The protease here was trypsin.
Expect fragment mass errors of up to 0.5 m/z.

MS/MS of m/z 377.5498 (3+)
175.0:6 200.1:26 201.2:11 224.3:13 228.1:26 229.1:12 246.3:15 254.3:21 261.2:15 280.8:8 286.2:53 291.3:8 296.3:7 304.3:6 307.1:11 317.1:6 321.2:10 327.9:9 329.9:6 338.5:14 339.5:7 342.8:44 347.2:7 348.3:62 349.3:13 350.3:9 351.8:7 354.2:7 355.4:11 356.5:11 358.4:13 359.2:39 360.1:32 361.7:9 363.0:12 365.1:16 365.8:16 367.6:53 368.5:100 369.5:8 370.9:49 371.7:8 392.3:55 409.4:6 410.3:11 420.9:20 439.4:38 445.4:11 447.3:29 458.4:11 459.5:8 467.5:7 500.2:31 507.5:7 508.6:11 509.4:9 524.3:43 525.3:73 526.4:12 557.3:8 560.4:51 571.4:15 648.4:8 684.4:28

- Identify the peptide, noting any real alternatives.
  RPM[Oxidation]VAIVGGSK
Probability correct: 0.99
Other candidates: none

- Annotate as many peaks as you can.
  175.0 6 ?
200.1 26 ?
201.2 11 ?
224.3 13 y5++
228.1 26 ?
229.1 12 ?
246.3 15 ?
254.3 21 b2
261.2 15 ?
280.8 8 y6++
286.2 53 b5++
291.3 8 y3
296.3 7 ?
304.3 6 ?
307.1 11 ?
317.1 6 ?
321.2 10 ?
327.9 9 ?
329.9 6 ?
338.5 14 ?
339.5 7 ?
342.8 44 b6++
347.2 7 ?
348.3 62 y4
349.3 13 ?
350.3 9 ?
351.8 7 ?
354.2 7 ?
355.4 11 ?
356.5 11 ?
358.4 13 ?
359.2 39 ?
360.1 32 ?
361.7 9 ?
363.0 12 ?
365.1 16 ?
365.8 16 y8++
367.6 53 ?
368.5 100 ?
369.5 8 ?
370.9 49 ?
371.7 8 parent-H2O+++
392.3 55 b7++
409.4 6 ?
410.3 11 ?
420.9 20 b8++
439.4 38 y9++
445.4 11 ?
447.3 29 y5
458.4 11 ?
459.5 8 ?
467.5 7 ?
500.2 31 b4
507.5 7 ?
508.6 11 ?
509.4 9 ?
524.3 43 ?
525.3 73 ?
526.4 12 ?
557.3 8 ?
560.4 51 y6
571.4 15 b5
648.4 8 ?
684.4 28 b6

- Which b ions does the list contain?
  b2, b4, b5, b6, b7 and b8.

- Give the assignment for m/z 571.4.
  The peak at m/z 571.4 belongs to b5, i.e. the first 5 residues (RPMVA), charge 1+.

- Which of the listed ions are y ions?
  y3, y4, y5, y6, y8 and y9.